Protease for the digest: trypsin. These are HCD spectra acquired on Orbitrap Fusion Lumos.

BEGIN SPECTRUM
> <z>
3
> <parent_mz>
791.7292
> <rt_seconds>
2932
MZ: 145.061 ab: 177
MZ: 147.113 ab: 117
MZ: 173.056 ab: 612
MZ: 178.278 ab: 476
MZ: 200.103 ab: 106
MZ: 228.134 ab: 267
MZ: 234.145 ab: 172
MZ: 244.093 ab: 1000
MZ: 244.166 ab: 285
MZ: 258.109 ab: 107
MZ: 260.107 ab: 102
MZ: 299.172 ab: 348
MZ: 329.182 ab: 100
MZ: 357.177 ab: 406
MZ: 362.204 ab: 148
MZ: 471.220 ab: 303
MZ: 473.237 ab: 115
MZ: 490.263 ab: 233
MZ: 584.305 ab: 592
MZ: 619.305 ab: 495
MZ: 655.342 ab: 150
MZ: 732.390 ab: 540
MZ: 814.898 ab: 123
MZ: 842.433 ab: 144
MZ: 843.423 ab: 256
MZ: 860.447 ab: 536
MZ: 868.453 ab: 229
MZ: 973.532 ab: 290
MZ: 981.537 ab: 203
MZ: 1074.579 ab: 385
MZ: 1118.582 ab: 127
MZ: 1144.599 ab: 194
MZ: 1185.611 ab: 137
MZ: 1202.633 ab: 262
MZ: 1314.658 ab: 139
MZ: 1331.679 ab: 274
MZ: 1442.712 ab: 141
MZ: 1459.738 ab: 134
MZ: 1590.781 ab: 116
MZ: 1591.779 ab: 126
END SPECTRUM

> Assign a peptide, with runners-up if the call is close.
#1 (carb)-EALNLAQMQEQTLQLEQQSK (confidence 90%)

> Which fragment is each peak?
145.061 [a1] | 147.113 [y1] | 173.056 [b1] | 200.103 [AQ internal] | 228.134 [LN internal] | 234.145 [y2] | 244.093 [b2] | 258.109 [QE internal] | 260.107 [QM internal] | 299.172 [ALN internal] | 329.182 [a3] | 357.177 [b3] | 362.204 [y3] | 471.220 [b4] | 473.237 [y4-17] | 490.263 [y4] | 584.305 [b5] | 619.305 [y5] | 655.342 [b6] | 732.390 [y6] | 842.433 [y7-18] | 843.423 [y7-17] | 860.447 [y7] | 973.532 [y8] | 1074.579 [y9] | 1185.611 [y10-17] | 1202.633 [y10] | 1314.658 [y11-17] | 1331.679 [y11] | 1442.712 [y12-17] | 1459.738 [y12] | 1590.781 [y13] | 1591.779 [y13 M+1]

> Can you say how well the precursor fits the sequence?
Calculated m/z: 791.7287; error: +0.7 ppm.